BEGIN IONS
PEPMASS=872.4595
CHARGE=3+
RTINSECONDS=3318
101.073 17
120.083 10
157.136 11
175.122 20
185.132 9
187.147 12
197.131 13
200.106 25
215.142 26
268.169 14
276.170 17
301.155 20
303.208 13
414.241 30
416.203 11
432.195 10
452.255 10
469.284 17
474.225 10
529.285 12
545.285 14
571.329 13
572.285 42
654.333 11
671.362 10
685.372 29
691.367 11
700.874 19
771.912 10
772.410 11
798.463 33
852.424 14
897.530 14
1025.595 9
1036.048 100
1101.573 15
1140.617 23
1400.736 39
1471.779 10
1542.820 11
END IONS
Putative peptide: LTAQMPFGNIAAPAGEKEFAPIADR
Est. probability: 0.90
Modified residues: none
Formula: C117H183N31O35S
Calculated mass: 2614.3214 Da
Backbone bonds with an ion: 8 of 24
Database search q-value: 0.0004
Fragment annotation: 101.073 [imm Q], 120.083 [imm F], 157.136 [int IA-CO], 175.122 [y1], 185.132 [int IA], 187.147 [a2], 197.131 [b2-H2O], 200.106 [int AQ], 215.142 [b2], 268.169 [b3-H2O], 301.155 [int TAQ], 414.241 [b4], 416.203 [int PFGN], 432.195 [int TAQM], 529.285 [int PFGNI], 545.285 [b5], 571.329 [y5], 700.874 [y13^2+], 771.912 [y15^2+], 772.410 [y7-NH3], 1036.048 [y20^2+], 1101.573 [y21^2+], 1400.736 [y13], 1471.779 [y14], 1542.820 [y15]

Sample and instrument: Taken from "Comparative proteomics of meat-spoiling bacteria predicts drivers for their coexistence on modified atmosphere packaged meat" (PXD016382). The sample: material: bacterial cells; medium: meat simulation medium; time: exponential growth phase. Peptides were generated by digestion with trypsin. Note that the data were acquired on Q Exactive HF-X with HCD fragmentation.